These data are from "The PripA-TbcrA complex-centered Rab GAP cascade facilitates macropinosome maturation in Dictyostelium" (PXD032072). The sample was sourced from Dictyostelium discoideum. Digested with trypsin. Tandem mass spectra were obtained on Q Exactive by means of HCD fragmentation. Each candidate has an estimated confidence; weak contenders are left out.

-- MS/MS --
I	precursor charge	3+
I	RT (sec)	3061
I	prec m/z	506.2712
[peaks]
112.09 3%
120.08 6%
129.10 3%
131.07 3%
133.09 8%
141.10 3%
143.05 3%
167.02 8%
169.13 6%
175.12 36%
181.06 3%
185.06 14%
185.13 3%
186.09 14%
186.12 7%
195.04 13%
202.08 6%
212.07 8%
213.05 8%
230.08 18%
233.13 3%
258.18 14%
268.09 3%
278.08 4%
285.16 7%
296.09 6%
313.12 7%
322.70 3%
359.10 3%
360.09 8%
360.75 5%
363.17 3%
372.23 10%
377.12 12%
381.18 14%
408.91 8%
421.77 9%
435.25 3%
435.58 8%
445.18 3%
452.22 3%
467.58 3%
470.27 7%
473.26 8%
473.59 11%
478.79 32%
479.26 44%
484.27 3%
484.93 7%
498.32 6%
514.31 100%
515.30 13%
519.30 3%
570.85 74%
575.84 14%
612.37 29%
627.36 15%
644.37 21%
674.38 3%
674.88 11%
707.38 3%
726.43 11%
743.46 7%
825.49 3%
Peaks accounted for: 112.09 [imm. R-NH3]; 175.12 [y1]; 185.13 [internal LA]; 186.09 [internal AN]; 202.08 [a2]; 212.07 [b2-H2O]; 213.05 [b2-NH3]; 230.08 [b2]; 258.18 [y4++]; 285.16 [internal ANV]; 313.12 [b3-CH4SO]; 322.70 [y5++]; 359.10 [b3-H2O]; 360.09 [b3-NH3]; 372.23 [y6++]; 377.12 [b3]; 421.77 [y7++]; 470.27 [y8-NH3++]; 478.79 [y8++]; 484.93 [precursor-CH4SO+++]; 498.32 [y4-NH3]; 514.31 [y9++]; 570.85 [y10++]; 612.37 [y11-CH4SO++]; 627.36 [y5-NH3]; 644.37 [y11++]; 726.43 [y6-NH3]; 743.46 [y6]; 825.49 [y7-NH3]
Best candidate: DNM(ox)LANVVEALRR, near certain
Matched intensity: 66%
Bond coverage: 9 of 12
Source protein: Large ribosomal subunit protein uL16 (rpl10, Q54J69)
Taxon: Dictyostelium discoideum
Order not shown by the fragments: D1-N2, A10-R12